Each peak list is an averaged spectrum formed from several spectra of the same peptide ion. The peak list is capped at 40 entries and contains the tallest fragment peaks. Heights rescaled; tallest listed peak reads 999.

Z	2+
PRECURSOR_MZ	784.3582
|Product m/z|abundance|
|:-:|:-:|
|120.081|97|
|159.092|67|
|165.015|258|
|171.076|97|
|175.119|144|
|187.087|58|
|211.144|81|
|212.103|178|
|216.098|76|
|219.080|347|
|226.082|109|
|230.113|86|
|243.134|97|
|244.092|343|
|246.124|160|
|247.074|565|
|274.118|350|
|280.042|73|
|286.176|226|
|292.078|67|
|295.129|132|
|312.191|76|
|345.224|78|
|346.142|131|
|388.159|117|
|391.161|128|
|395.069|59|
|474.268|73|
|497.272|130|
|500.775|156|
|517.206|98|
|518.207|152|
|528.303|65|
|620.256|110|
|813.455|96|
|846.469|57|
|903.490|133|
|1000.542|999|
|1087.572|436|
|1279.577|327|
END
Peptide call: DMVC[Dioxidation]SPGGTTIEAVR (confidence 0.99)
Backbone bonds with an ion: 9 of 14
Protein match: Pyrroline-5-carboxylate reductase (proC, P0A9L8)
Location: 227-241
Identified fragments: 175.119 (y1) | 212.103 (int PGG) | 216.098 (int GGT) | 219.080 (a2) | 243.134 (int IE) | 247.074 (b2) | 345.224 (y3) | 346.142 (b3) | 474.268 (y4) | 500.775 (y10++) | 846.469 (y8) | 903.490 (y9) | 1000.542 (y10) | 1087.572 (y11)

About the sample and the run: The sample derives from Escherichia coli. Fragmentation used: HCD.